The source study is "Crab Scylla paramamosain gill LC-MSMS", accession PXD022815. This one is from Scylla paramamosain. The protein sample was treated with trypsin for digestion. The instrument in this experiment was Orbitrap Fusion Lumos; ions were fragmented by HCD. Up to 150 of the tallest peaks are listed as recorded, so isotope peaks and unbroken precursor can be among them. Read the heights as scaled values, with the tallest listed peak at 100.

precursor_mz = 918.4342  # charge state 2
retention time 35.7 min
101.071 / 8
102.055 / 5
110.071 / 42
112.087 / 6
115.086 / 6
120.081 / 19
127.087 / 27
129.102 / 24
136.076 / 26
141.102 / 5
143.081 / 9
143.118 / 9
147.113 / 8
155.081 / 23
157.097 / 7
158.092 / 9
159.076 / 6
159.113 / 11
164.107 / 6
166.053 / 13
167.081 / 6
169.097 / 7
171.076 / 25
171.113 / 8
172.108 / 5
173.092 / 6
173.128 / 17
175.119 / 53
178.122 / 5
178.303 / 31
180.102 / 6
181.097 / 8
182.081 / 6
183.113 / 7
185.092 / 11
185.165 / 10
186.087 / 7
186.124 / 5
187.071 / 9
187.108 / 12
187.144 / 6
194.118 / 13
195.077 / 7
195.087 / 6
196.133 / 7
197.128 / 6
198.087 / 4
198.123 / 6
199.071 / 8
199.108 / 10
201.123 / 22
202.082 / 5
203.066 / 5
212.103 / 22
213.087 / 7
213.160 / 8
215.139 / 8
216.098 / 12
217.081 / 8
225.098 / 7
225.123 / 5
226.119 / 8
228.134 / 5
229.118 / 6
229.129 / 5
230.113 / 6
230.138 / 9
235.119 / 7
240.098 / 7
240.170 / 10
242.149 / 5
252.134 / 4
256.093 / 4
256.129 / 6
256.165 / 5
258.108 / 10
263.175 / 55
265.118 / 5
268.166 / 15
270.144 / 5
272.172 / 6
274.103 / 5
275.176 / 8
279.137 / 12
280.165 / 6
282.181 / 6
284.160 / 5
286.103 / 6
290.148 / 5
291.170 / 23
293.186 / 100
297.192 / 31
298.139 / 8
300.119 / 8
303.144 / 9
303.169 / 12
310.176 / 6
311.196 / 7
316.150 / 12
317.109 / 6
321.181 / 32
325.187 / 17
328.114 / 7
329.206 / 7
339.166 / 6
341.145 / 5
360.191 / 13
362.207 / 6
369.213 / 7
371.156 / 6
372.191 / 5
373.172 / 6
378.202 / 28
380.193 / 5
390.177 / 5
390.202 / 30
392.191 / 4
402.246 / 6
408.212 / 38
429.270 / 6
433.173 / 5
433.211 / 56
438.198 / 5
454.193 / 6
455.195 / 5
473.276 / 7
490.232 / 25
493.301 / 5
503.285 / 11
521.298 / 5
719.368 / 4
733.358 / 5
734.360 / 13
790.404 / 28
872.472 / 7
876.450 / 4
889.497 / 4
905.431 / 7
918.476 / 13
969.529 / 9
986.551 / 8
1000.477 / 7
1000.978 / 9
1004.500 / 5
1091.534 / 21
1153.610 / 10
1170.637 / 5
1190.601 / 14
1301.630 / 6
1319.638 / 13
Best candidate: GGSDTVEVSVDASQLTDR (0.90)
Modified residues: none
Theoretical neutral mass: 1834.8545 Da
Share of listed intensity explained: 11%
Backbone bonds with an ion: 11 of 17
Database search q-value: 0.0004
Protein match: Integrin alpha-2 domain-containing protein (O3P69_016477, A0AAW0TEJ4)
Position in protein: 731-748
Protein's organism: Scylla paramamosain
Observed mass: 1834.854 Da
Peak labels: y1 175.119, y2 290.148, y6 719.368, y7 790.404, y8 905.431, y9 1004.500, y10 1091.534, y11 1190.601, y12 1319.638, b3 202.082, b4 317.109, y1-NH3 158.092, y12-H2O 1301.630, Imm-Q 101.071, Imm-E 102.055, Imm-R-NH3 112.087